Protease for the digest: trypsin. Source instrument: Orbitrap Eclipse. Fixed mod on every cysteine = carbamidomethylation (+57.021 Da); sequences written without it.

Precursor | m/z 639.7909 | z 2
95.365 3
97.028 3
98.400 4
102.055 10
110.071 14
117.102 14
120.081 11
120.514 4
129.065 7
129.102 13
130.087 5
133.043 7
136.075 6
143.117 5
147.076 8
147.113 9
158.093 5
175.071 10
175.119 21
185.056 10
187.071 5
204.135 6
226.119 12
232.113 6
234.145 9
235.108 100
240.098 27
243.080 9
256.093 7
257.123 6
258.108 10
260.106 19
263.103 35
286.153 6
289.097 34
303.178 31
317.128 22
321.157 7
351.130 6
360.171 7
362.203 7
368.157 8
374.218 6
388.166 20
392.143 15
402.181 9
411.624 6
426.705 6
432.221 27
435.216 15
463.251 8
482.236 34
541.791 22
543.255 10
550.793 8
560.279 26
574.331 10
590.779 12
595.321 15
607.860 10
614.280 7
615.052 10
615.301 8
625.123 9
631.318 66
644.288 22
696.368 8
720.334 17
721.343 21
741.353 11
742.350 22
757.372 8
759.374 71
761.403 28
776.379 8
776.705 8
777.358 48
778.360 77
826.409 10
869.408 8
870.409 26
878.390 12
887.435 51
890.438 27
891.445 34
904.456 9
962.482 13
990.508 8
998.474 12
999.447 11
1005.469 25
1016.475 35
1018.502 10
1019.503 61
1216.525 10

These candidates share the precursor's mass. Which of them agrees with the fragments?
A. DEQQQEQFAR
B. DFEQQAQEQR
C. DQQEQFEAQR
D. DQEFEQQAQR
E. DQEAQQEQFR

B; DFEQQAQEQR. Matched fragment ions of the b and y series: 1 for A, 10 for B, 3 for C, 4 for D and 1 for E.

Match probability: 0.99
Labelled peaks: 102.055: imm E; 120.081: imm F; 158.093: y1-NH3; 175.119: y1; 235.108: a2; 263.103: b2; 286.153: y2-NH3; 303.178: y2; 392.143: b3; 432.221: y3; 435.216: y7-H2O++; 543.255: y4-NH3; 560.279: y4; 631.318: y5; 742.350: y6-NH3; 759.374: y6; 870.409: y7-NH3; 887.435: y7; 998.474: y8-H2O; 999.447: y8-NH3; 1016.475: y8
Probably mixed in: VCGAIGPCTGTGK, 2+, precursor 639.30. Ions: 147.113: y1; 204.135: y2; 260.106: b2; 317.128: b3; 362.203: y4; 388.166: b4; 463.251: y5; 720.334: y7; 777.358: y8; 890.438: y9; 1018.502: y11